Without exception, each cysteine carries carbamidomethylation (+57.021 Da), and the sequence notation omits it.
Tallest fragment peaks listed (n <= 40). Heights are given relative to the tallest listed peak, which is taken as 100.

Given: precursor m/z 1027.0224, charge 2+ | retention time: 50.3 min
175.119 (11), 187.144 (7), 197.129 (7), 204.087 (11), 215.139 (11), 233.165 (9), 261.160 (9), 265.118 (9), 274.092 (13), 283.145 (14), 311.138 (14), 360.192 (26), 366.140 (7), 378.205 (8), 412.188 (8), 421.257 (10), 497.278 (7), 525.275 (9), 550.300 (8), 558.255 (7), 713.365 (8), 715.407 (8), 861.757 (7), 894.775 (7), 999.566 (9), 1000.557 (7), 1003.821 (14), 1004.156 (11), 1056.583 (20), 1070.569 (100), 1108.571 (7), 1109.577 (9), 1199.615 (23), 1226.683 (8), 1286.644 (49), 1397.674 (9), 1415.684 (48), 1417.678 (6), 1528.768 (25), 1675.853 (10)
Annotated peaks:
175.12 y1 +R
421.26 y3 +VF
550.30 y4 +E
713.37 y5 +Y
1070.57 y8 +PFL
1199.62 y9 +E
1286.64 y10 +S
1415.68 y11 +E
1528.77 y12 +L
1675.85 y13 +F
215.14 b2 +LT
378.21 b3 +Y
525.28 b4 +F
1397.67 y11-H2O
197.13 b2-H2O
360.19 b3-H2O
187.14 a2
497.28 a4
233.17 int. FL-CO
261.16 int. FL
265.12 int. TY
283.15 int. YF-CO
311.14 int. YF
412.19 int. TYF
Best candidate: LTYFLESEPFLYEVFR (prob. 99%)
Modified residues: none | Monoisotopic mass: 2052.0244 Da | Error: +2.8 ppm | Explained intensity: 74% | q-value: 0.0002

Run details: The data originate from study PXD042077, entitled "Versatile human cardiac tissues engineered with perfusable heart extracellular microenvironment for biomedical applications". The sample was prepared from Sus scrofa domesticus. Recorded for this sample: material: decellularized heart extracellular matrix hydrogel. Digested with trypsin. Instrument: Q Exactive HF; fragmentation: HCD.